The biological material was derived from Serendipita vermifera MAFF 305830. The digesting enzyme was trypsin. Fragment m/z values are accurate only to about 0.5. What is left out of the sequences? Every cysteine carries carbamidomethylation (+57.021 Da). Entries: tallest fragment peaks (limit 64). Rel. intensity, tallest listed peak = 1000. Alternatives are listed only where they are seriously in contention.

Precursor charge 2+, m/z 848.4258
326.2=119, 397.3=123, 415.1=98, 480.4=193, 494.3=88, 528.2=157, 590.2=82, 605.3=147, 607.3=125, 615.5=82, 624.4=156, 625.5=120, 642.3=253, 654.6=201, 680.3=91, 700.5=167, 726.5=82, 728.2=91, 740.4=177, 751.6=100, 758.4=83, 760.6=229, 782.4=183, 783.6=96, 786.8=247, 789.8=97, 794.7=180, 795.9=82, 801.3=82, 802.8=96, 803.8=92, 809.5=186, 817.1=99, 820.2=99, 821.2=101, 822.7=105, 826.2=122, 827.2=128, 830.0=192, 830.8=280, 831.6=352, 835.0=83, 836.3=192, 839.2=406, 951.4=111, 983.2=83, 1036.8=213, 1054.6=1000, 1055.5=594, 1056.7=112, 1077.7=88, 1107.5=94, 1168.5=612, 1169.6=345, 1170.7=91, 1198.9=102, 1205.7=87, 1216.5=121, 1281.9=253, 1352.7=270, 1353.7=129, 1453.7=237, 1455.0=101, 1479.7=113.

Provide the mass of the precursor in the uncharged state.
Neutral mass: 1694.837 Da; formula: (m/z − 1.00728) × 2.

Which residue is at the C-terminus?
Residue: lysine (K).

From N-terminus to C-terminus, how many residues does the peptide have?
Residue count: 15.

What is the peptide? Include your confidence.
NQTALNPYNTVFDAK
P(correct): 99%
Runners-up: none

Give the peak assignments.
326.2: b3-H2O | 397.3: b4-H2O | 415.1: b4 | 480.4: y4 | 528.2: b5 | 624.4: b6-H2O | 642.3: b6 | 680.3: y6 | 839.2: parent-H2O++ | 1054.6: y9 | 1055.5: y9 isotope | 1168.5: y10 | 1169.6: y10 isotope | 1216.5: b11 | 1281.9: y11 | 1352.7: y12 | 1353.7: y12 isotope | 1453.7: y13